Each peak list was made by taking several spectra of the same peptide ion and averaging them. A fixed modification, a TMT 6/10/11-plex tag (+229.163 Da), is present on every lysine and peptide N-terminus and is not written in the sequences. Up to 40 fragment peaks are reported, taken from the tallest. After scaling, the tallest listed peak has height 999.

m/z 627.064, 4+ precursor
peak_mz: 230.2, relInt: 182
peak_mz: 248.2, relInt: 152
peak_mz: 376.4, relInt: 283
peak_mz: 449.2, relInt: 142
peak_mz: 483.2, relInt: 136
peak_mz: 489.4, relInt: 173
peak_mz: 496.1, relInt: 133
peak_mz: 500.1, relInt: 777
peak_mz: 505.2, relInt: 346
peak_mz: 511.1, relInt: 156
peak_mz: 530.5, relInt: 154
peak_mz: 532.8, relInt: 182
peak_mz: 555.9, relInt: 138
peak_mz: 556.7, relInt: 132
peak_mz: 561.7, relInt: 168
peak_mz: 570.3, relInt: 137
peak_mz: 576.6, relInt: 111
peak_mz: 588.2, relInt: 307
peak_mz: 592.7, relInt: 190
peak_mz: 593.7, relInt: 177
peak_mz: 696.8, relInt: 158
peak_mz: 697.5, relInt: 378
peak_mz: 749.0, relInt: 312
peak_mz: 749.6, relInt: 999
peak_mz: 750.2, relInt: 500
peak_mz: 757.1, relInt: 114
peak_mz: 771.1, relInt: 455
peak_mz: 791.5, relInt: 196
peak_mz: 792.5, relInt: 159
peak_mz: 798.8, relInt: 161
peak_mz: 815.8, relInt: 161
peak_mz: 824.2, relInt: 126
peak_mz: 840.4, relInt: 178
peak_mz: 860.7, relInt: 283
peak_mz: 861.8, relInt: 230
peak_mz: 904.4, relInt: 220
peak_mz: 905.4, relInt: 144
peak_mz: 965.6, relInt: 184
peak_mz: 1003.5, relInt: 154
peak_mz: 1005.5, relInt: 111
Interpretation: YAADEDAFFADYAEAHLK - 0.90
Modified residues: only the fixed ones; Formula: C110[13C]8H167N23[15N]2O35; Bond coverage: 7 of 17; Residues the ladder does not order: Y1-E5, D6-A7, F8-A10, D11-A13, A15-H16
Annotated peaks:
| m/z | ion |
|---|---|
| 771.1 | y11²⁺ |
| 697.5 | y4 |
| 588.2 | y8²⁺ |
| 376.4 | y1 |
| 965.6 | b7 |
| 840.4 | b13²⁺ |
| 489.4 | y2 |
| 576.6 | y13³⁺ |

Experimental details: Species sampled: Zea mays. For these spectra the fragmentation method was CID. Fragment m/z values are accurate only to about 0.5.